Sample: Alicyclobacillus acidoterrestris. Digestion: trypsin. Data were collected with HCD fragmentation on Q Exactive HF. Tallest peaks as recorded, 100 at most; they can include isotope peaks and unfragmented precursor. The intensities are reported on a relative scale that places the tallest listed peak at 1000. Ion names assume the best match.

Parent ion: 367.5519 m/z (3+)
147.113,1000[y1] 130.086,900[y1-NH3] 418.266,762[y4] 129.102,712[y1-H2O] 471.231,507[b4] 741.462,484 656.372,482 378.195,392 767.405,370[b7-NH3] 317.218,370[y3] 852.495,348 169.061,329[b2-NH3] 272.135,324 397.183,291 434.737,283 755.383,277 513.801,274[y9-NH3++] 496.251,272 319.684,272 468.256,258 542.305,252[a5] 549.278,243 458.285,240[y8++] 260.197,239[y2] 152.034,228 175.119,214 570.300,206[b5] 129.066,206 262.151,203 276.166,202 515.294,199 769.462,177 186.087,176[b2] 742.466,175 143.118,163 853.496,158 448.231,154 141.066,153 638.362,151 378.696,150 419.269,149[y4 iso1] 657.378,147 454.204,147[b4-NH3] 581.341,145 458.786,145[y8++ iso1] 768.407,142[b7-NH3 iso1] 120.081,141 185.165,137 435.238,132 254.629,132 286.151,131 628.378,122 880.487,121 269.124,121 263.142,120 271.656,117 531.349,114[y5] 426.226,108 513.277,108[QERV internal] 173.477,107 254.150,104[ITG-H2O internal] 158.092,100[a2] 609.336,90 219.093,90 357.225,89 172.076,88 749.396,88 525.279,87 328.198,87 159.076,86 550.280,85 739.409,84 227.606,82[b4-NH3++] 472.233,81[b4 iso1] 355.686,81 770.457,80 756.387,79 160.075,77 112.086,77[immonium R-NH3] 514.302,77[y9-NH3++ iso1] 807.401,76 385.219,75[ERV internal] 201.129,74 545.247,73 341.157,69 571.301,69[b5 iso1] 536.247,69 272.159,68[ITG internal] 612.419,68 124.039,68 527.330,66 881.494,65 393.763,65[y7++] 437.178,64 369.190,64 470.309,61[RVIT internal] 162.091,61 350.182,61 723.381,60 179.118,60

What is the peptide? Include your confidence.
#1 GQERVITGLK	99%

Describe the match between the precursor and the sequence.
Theoretical m/z = 367.5523, thus error = -1.0 ppm.

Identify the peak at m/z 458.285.
m/z 458.285, ion y8++, the last 8 residues (ERVITGLK), charge 2+.